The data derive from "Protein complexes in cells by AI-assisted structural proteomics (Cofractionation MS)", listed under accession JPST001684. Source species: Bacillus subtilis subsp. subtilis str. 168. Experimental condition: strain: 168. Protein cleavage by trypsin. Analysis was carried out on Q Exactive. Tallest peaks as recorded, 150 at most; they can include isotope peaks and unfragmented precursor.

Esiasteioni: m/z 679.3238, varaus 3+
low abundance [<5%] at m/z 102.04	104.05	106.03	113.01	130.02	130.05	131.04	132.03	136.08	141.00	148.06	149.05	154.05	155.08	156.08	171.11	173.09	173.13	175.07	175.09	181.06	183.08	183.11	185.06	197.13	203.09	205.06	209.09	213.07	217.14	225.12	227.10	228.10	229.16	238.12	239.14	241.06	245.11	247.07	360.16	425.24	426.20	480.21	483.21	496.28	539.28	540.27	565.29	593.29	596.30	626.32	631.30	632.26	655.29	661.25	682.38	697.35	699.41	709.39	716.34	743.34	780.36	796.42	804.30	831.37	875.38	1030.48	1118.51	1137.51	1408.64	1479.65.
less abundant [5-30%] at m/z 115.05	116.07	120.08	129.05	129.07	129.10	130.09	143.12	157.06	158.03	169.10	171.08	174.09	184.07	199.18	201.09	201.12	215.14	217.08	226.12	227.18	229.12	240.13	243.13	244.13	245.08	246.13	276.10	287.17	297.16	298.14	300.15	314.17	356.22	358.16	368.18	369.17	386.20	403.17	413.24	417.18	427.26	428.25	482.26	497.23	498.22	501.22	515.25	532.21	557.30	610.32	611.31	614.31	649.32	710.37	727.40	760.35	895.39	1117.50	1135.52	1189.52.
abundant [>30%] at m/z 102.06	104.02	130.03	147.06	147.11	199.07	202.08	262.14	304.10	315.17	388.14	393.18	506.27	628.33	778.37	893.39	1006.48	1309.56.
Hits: {"NSLIEAVC[+71.0371]ELDEE[+14.0157]LMDK": "tentative, 40%"}
Measured neutral mass: 2034.950 Da
Assigned peaks: 147.11 -> y1, 262.14 -> y2, 393.18 -> y3, 506.27 -> y4, 649.32 -> y5, 778.37 -> y6, 893.39 -> y7, 1006.48 -> y8, 1135.52 -> y9, 1309.56 -> y10, 655.29 -> y10²⁺, 1408.64 -> y11, 202.08 -> b2, 315.17 -> b3, 428.25 -> b4, 557.30 -> b5, 628.33 -> b6, 727.40 -> b7, 1030.48 -> b9, 129.10 -> y1-H2O, 130.09 -> y1-NH3, 244.13 -> y2-H2O, 245.11 -> y2-NH3, 760.35 -> y6-H2O, 875.38 -> y7-H2O, 184.07 -> b2-H2O, 185.06 -> b2-NH3, 297.16 -> b3-H2O, 298.14 -> b3-NH3, 539.28 -> b5-H2O, 540.27 -> b5-NH3, 610.32 -> b6-H2O, 611.31 -> b6-NH3, 709.39 -> b7-H2O, 710.37 -> b7-NH3, 174.09 -> a2, 287.17 -> a3, 699.41 -> a7, 143.12 -> internal AV-CO, 171.11 -> internal AV, 173.09 -> internal EA-CO, 173.13 -> internal SL-CO, 183.08 -> internal EA-H2O, 183.11 -> internal SL-H2O, 199.18 -> internal LI-CO, 201.09 -> internal EA, 201.12 -> internal SL, 215.14 -> internal IE-CO, 217.08 -> internal DE-CO, 225.12 -> internal IE-H2O, 227.18 -> internal LI, 229.12 -> internal LD, 243.13 -> internal IE, 245.08 -> internal DE, 247.07 -> internal MD, 276.10 -> internal C[+71.0371]E-CO, 300.15 -> internal EAV, 304.10 -> internal C[+71.0371]E, 314.17 -> internal IEA, 356.22 -> internal LIE, 358.16 -> internal ELD, 360.16 -> internal LMD, 388.14 -> internal DEE[+14.0157], 403.17 -> internal VC[+71.0371]E, 413.24 -> internal IEAV, 417.18 -> internal C[+71.0371]EL, 427.26 -> internal LIEA, 501.22 -> internal LDEE[+14.0157], 532.21 -> internal C[+71.0371]ELD, 102.06 -> imm(E), 104.05 -> imm(M), 175.09 -> a2 13C, 203.09 -> b2 13C